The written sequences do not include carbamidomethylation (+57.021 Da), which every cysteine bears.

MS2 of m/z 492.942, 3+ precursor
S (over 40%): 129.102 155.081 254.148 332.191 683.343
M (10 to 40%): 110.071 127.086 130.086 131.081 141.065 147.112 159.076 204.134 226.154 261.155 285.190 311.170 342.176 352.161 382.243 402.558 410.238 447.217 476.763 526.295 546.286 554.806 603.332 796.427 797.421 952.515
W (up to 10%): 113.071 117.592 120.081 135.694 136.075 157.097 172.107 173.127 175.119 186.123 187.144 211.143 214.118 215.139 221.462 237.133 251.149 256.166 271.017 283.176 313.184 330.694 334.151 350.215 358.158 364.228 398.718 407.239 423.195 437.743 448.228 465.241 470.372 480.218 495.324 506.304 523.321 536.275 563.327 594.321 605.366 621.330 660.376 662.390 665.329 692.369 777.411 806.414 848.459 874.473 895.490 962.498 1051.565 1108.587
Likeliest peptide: GTIPGVGVIHVDAGGK
Assignment confidence: 0.99
Modified residues: none
Chemical formula: C65H109N19O20
Intensity explained: 79%
Cleavages seen: 14 of 15
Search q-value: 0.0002
Source protein: YncE family protein (NITMOv2_4499, A0A0K2GIT7)
Protein positions: 368-383
Observed mass: 1475.804 Da
Explained peaks: 147.112 [y1], 204.134 [y2], 261.155 [y3], 131.081 [y3^2], 332.191 [y4], 447.217 [y5], 546.286 [y6], 683.343 [y7], 342.176 [y7^2], 796.427 [y8], 398.718 [y8^2], 895.490 [y9], 952.515 [y10], 476.763 [y10^2], 526.295 [y11^2], 554.806 [y12^2], 603.332 [y13^2], 402.558 [y13^3], 159.076 [b2], 129.102 [y1-18], 130.086 [y1-17], 186.123 [y2-18], 665.329 [y7-18], 594.321 [y13-18^2], 141.065 [b2-18], 254.148 [b3-18], 127.086 [internal-PG-28], 155.081 [internal-PG], 157.097 [internal-GV], 187.144 [internal-TI-28], 211.143 [internal-IP], 214.118 [internal-GVG], 215.139 [internal-TI], 237.133 [internal-HV], 251.149 [internal-IH], 256.166 [internal-VGV], 311.170 [internal-PGVG], 313.184 [internal-GVGV], 350.215 [internal-VIH], 352.161 [internal-HVD], 407.239 [internal-GVIH], 410.238 [internal-PGVGV], 423.195 [internal-HVDA], 465.241 [internal-IHVD], 523.321 [internal-PGVGVI], 110.071 [Imm-H]

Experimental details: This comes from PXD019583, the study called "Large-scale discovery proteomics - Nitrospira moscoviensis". Origin (species): Nitrospira moscoviensis. Recorded for this sample: run type: fraction series; strain: M-1; genome: NZ_CP011801.1; material: cells; medium: NOB mineral salts medium with nitrite; setting: membrane bioreactor, steady state; extract: soluble protein fraction, high pH reversed-phase fractionated; fraction: high pH fraction 5. Protease used: trypsin. The mass spectrometer was Q Exactive.